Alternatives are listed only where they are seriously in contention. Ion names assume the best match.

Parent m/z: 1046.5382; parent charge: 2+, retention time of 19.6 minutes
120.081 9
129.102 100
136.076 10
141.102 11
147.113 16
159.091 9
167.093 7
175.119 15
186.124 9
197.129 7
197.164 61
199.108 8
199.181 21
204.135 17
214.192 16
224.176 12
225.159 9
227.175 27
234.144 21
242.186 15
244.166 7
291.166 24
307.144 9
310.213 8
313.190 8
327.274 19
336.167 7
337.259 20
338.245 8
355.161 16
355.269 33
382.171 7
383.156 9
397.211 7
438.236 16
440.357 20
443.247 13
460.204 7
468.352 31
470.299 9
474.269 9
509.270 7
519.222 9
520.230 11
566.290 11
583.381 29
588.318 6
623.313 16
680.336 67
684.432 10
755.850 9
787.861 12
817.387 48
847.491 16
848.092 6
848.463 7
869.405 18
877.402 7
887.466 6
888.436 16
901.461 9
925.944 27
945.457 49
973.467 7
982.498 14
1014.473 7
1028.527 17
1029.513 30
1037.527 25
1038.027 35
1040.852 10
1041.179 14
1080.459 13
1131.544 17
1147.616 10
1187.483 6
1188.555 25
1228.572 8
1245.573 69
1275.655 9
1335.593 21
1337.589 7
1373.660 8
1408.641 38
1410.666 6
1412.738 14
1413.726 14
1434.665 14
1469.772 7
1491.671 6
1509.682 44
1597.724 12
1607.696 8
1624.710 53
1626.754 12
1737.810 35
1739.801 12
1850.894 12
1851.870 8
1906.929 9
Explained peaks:
immonium F 120.08
y1-H2O 129.10
immonium Y 136.08
y1 147.11
immonium W 159.09
y2-H2O 186.12
internal II-CO 199.18
y2 204.14
a2 214.19
b2-H2O 224.18
b2-NH3 225.16
internal II 227.18
b2 242.19
y3 291.17
a3 327.27
b3-H2O 337.26
b3-NH3 338.25
b3 355.27
y4 438.24
a4 440.36
internal IIDT 443.25
b4 468.35
y5 509.27
y6 566.29
b5 583.38
y7 623.31
y8 680.34
b6 684.43
y9 817.39
b7 847.49
y18++ 869.41
y10 888.44
b18++ 901.46
y19++ 925.94
y11 945.46
b20++ 973.47
y20++ 982.50
prec-H2O++ 1037.53
prec-NH3++ 1038.03
y12 1131.54
b10 1147.62
y13 1188.56
y14-NH3 1228.57
y14 1245.57
b12 1275.66
y15 1408.64
b13 1412.74
b14 1469.77
y16-H2O 1491.67
y16 1509.68
y17-NH3 1607.70
y17 1624.71
y18 1737.81
y19 1850.89
First choice: KIIIDTYGGWGAHGGGAFSGK, probability 99%
Mods: none | Chemical formula: C96H142N26O27 | Calculated mass: 2091.0538 Da | Explained intensity: 70% | Bond coverage: 20 of 20 | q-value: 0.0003 | Observed mass: 2091.062 Da | Order not fixed by the main ion series: none

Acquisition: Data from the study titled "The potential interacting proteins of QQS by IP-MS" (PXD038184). The sample was sourced from Arabidopsis thaliana. Sample details: material: anthers; time: flower stage 12-15; extract: immunoprecipitate. enzyme=trypsin. Measured on LTQ (HCD).